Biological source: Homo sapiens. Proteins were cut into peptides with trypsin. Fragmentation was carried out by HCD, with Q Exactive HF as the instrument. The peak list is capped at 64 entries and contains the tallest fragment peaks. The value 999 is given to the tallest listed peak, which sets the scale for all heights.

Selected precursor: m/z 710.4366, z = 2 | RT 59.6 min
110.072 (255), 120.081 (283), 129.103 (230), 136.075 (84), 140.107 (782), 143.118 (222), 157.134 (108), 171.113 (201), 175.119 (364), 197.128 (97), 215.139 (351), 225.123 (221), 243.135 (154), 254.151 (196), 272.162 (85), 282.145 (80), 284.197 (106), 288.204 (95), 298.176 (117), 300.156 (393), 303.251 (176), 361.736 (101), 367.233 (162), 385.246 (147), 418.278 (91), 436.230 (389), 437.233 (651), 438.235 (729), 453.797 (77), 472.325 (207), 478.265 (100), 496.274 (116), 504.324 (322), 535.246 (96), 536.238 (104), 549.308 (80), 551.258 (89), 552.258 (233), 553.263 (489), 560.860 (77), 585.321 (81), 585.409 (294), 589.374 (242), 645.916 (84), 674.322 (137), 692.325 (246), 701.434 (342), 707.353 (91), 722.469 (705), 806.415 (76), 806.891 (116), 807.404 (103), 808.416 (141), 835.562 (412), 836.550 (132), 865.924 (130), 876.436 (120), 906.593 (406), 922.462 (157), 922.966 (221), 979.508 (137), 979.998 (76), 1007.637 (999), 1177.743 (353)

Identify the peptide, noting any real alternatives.
ELGITALHIK[Propionyl]LR
Conf.: fairly confident, 90%
Next best: nothing close

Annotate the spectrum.
- 110.072: immonium H
- 143.118: int LG-CO
- 171.113: int LG
- 175.119: y1
- 215.139: a2
- 225.123: b2-H2O
- 243.135: b2
- 272.162: a3
- 282.145: b3-H2O
- 284.197: int LGI
- 288.204: y2
- 300.156: b3
- 385.246: int LGIT
- 418.278: y6++
- 453.797: y7++
- 472.325: y3
- 496.274: b5-H2O
- 504.324: y8++
- 560.860: y9++
- 585.321: b6
- 585.409: y4
- 589.374: y10++
- 645.916: y11++
- 701.434: prec-H2O++
- 722.469: y5
- 906.593: y7
- 1007.637: y8
- 1177.743: y10